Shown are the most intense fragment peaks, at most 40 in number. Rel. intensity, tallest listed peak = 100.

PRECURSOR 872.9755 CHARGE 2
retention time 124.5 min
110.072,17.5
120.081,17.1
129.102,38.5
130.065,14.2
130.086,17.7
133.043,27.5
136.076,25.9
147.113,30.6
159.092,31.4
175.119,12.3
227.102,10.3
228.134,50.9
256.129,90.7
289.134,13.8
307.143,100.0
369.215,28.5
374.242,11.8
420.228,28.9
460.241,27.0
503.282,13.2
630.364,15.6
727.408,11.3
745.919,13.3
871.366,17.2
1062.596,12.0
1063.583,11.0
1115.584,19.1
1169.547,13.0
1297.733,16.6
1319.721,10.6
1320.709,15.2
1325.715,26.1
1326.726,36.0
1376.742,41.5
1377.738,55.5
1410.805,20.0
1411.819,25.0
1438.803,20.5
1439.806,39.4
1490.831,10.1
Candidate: [+27.9949]-NILGGTVFREPIIC[+57.0215]K
Conf.: good
Chemical formula: C78H129N21O22S; Monoisotopic mass: 1743.9342 Da; Mass error: +1.3 ppm; Intensity explained: 71%; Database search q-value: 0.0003; Taxon: Mus musculus; Stretches of unproven order: N1-I2, G5-E10, P11-I12
Explained peaks:
- 120.081: immonium F
- 129.102: y1-H2O
- 130.086: y1-NH3
- 133.043: immonium C(cam)
- 147.113: y1
- 227.102: int. EP
- 228.134: a2
- 256.129: b2
- 289.134: y2-H2O
- 307.143: y2
- 369.215: b3
- 420.228: y3
- 630.364: y5
- 1115.584: b10
- 1297.733: a12
- 1319.721: y11
- 1325.715: b12
- 1326.726: b12+i
- 1376.742: y12
- 1377.738: y12+i
- 1410.805: a13
- 1411.819: a13+i
- 1438.803: b13

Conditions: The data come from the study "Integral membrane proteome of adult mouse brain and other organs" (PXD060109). The sample was sourced from Mus musculus. The sample: genotype: wild type; material: heart; extract: integral membrane fraction (carbonate-extracted); time: adult. Enzyme used for proteolysis: trypsin.